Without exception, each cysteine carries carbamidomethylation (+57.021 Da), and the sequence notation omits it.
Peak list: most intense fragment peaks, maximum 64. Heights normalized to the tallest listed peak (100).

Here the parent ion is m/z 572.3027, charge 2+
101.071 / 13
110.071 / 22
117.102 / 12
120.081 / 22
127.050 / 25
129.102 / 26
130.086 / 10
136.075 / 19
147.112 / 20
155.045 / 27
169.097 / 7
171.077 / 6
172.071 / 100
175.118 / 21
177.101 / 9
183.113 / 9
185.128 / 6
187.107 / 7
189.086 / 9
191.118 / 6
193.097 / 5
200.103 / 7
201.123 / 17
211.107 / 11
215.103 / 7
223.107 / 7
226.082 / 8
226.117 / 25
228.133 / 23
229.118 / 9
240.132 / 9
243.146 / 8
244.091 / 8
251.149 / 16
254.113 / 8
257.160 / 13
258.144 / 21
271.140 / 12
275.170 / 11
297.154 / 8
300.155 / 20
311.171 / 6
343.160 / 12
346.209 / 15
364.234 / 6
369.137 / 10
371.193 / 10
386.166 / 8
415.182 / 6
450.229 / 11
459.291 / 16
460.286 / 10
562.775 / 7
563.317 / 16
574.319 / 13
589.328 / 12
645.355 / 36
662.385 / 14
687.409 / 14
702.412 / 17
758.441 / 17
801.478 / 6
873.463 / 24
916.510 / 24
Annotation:
ion	m/z
imm(Q)	101.071
y1-H2O+	129.102
y1-NH3+	130.086
y1+	147.112
b2-NH3+	155.045
b2+	172.071
a3+	243.146
b3-NH3+	254.113
y2-H2O+	257.160
y2-NH3+	258.144
b3+	271.140
y2+	275.170
internal-DIA	300.155
y3+	346.209
b4-NH3+	369.137
internal-ADLA	371.193
b4+	386.166
internal-DIAD	415.182
y4+	459.291
y5+	574.319
y6+	645.355
y7+	758.441
y8+	873.463
Putative IDs:
* GNVDIADLAQK	99%
Modified residues: none; Formula: C48H82N14O18; Monoisotopic mass: 1142.5932 Da; Mass error: -2.0 ppm; Bond coverage: 9 of 10; Neutral mass: 1142.591 Da; Order not shown by the fragments: G1-N2
Probable second peptide in the scan: IHILNAM[+15.9949]NEVISTSR (3+, m/z 571.97): y1+ 175.118, b2+ 251.149, b3+ 364.234, y4+ 450.229, y5+ 563.317, y6+ 662.385

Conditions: Protease: trypsin. Note that the data were acquired on Q Exactive with HCD fragmentation.